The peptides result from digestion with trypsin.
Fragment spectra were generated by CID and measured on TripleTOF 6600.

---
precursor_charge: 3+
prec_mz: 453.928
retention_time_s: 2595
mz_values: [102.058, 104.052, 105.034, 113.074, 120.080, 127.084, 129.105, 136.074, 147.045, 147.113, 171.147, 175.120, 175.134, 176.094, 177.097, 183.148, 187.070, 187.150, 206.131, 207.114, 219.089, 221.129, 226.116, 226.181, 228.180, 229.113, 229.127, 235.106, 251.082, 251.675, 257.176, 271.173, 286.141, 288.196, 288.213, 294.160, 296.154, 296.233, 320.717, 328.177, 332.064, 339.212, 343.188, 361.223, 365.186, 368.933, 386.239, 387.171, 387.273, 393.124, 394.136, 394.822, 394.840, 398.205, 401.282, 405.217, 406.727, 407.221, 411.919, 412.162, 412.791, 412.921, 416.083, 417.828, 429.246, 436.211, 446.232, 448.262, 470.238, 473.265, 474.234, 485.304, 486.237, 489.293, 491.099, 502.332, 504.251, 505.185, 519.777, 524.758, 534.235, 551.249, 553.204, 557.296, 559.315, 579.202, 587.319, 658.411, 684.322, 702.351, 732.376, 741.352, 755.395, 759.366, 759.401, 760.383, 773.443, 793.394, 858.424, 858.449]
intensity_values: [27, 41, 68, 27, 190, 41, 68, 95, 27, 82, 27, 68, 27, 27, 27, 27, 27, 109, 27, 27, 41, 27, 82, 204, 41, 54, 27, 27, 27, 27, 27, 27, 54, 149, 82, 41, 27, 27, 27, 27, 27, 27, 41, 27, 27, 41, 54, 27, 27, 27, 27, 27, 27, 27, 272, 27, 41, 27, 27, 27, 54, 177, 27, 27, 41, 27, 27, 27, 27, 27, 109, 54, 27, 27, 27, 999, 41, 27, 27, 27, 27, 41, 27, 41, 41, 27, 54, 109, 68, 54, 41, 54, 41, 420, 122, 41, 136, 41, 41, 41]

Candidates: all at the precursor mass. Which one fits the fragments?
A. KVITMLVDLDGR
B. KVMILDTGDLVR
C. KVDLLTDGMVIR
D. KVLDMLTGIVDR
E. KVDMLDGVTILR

E
Series b and y, matched ions: 1 for A, 3 for B, 2 for C, 5 for D and 11 for E.

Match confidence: confident
Matched peaks:
m/z 175.12: y1
m/z 288.20: y2
m/z 401.28: y3
m/z 502.33: y4
m/z 251.68: y4++
m/z 658.41: y6
m/z 773.44: y7
m/z 474.23: b4
m/z 587.32: b5
m/z 294.16: b5++
m/z 702.35: b6
m/z 759.37: b7
m/z 858.45: b8
m/z 271.17: y2-NH3
m/z 485.30: y4-NH3
m/z 320.72: y6-H2O++
m/z 229.11: b4-NH3++
m/z 684.32: b6-H2O
m/z 741.35: b7-H2O
m/z 104.05: Imm-M